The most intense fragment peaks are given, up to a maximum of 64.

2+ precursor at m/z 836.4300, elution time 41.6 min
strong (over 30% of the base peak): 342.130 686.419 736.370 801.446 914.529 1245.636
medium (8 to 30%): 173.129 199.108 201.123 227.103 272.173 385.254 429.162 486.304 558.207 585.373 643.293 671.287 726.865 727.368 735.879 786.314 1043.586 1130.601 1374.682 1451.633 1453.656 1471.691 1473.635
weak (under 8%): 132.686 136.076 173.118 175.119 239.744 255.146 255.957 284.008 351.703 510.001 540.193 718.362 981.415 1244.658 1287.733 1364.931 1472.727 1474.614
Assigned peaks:
y1 175.119
y2 272.173
y3 385.254
y4 486.304
y5 585.373
y6 686.419
y7 801.446
y8 914.529
y9 1043.586
y10 1130.601
y11 1245.636
y12 1374.682
y13²⁺ 736.370
b2 201.123
y2-NH3 255.146
y13-H2O²⁺ 727.368
a2 173.129
int. PE-CO 199.108
int. PE 227.103
int. PED 342.130
int. PEDS 429.162
int. PEDSE 558.207
int. PEDSEL 671.287
Best candidate: SIPEDSELN[Deamidated]TVTLPR (prob. 99%)
PTMs: deamidation on N9
Mass error: +5.5 ppm
Intensity explained: 80%
Bond coverage: 13 of 14
Observed mass: 1670.845 Da
Residues whose order the peaks leave open: S1-I2

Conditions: Taxon: Homo sapiens. Proteolysis was carried out with trypsin. Tandem mass spectra were obtained by HCD.